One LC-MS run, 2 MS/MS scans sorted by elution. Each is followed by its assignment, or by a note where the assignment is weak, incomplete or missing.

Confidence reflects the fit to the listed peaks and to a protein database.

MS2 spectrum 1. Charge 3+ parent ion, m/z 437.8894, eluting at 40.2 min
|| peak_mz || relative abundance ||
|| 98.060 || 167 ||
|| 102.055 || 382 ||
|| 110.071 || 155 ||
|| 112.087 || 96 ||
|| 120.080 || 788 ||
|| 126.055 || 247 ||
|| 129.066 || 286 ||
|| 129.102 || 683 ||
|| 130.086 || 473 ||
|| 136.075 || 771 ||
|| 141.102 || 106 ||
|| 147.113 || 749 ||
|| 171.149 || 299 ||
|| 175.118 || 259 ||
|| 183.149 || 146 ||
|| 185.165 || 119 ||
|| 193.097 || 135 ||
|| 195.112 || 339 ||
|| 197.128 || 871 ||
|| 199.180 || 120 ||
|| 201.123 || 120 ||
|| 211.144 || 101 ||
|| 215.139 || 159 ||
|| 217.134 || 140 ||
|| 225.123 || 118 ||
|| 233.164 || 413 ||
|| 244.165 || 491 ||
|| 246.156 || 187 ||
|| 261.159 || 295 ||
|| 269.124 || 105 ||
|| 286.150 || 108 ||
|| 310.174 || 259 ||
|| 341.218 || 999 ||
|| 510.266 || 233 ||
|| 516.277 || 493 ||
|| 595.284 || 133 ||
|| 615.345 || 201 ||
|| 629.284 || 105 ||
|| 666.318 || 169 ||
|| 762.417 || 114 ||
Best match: EIERPFETYK
Estimated probability: 0.60
Observed mass: 1310.646 Da
Explained peaks: y1+ at 147.113 | y2+ at 310.174 | y1-H2O+ at 129.102 | y1-NH3+ at 130.086 | b2-H2O+ at 225.123 | b4-H2O+ at 510.266 | a1+ at 102.055 | a2+ at 215.139 | imm. R-NH3 at 112.087 | imm. F at 120.080 | imm. Y at 136.075

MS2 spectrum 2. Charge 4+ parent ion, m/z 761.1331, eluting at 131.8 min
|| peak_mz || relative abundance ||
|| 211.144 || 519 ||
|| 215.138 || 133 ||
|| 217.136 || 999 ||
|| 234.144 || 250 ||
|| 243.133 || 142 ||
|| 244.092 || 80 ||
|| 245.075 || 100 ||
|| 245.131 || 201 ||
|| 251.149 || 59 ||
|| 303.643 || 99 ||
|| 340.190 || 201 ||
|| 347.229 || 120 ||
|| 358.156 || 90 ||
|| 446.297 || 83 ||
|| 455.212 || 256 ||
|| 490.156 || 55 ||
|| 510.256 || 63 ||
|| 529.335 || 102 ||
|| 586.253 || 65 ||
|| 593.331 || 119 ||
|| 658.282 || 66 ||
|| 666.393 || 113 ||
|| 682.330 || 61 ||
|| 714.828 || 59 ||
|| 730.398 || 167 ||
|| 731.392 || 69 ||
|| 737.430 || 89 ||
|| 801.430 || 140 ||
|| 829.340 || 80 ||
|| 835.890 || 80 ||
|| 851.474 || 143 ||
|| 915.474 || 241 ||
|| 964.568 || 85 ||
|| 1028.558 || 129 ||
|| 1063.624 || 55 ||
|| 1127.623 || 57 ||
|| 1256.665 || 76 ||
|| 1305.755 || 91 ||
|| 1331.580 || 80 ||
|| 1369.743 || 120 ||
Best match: IMPLEDMNEFTTHILEVINAHM(ox)VLSK
Estimated probability: 0.90
Modified residues: oxidation on M22
Mass error: -1.3 ppm
Share of listed intensity explained: 82%
Protein match: Replication protein A 32 kDa subunit (RPA2, P15927)
Taxon: Homo sapiens
Observed mass: 3040.503 Da
Order not fixed by the main ion series: I1-M2, P3-I14, S25-K26
Explained peaks: y2+ at 234.144 | y3+ at 347.229 | y4+ at 446.297 | y5+ at 593.331 | y6+ at 730.398 | y7+ at 801.430 | y8+ at 915.474 | y9+ at 1028.558 | y10+ at 1127.623 | y11+ at 1256.665 | y12+ at 1369.743 | b2+ at 245.131 | y4-NH3++ at 215.138 | y5-CH4SO+ at 529.335 | y6-CH4SO+ at 666.393 | y7-CH4SO+ at 737.430 | y8-CH4SO+ at 851.474 | y10-CH4SO+ at 1063.624 | y12-CH4SO+ at 1305.755 | a2+ at 217.136 | int(PL) at 211.144 | int(LE) at 243.133 | int(NE) at 244.092 | int(ED) at 245.075 | int(HI) at 251.149 | int(PLED) at 455.212 | int(EDMN) at 490.156 | int(PLEDM) at 586.253

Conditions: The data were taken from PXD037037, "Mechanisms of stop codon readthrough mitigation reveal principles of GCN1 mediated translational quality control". Organisms in this study: Caenorhabditis elegans and Homo sapiens. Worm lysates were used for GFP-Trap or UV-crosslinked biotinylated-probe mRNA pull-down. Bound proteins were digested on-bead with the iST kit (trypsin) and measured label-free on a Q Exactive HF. The digest was prepared with trypsin. The spectra come from Q Exactive HF, and fragmentation was by HCD.